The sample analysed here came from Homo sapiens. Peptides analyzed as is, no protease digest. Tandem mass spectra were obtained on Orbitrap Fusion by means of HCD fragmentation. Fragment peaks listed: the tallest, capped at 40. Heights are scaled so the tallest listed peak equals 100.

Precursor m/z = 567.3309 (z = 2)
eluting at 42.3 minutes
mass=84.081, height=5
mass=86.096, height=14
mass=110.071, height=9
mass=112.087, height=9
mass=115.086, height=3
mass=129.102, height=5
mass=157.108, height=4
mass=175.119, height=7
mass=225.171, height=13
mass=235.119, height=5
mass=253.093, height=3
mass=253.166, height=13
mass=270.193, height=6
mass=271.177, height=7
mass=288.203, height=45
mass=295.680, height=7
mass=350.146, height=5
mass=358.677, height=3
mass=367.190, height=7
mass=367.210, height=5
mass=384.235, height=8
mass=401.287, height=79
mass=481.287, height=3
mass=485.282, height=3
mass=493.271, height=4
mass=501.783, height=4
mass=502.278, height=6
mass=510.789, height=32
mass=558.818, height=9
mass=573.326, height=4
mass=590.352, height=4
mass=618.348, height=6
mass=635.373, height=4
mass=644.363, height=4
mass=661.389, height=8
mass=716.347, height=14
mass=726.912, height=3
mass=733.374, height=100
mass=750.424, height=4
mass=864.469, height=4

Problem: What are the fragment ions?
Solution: 288.203 y2 +RL; 401.287 y3 +I; 750.424 y6 +PHD; 864.469 y7 +N; 270.193 b2 +RL; 384.235 b3 +N; 481.287 b4 +P; 618.348 b5 +H; 733.374 b6 +D; 367.190 b6++; 501.783 b8++ +IR; 271.177 y2-NH3; 253.166 b2-NH3; 367.210 b3-NH3; 716.347 b6-NH3; 358.677 b6-NH3++; 493.271 b8-NH3++; 590.352 a5; 558.818 prec-NH3++; 235.119 int PH; 253.093 int HD; 350.146 int PHD; 86.096 imm(L/I); 110.071 imm(H); 112.087 imm(R-NH3)

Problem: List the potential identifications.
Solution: RLNPHDIRL [99%]

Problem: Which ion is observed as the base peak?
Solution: The peak at m/z 733.374 is the ion b6, which here means the first 6 residues (RLNPHD), charge 1+.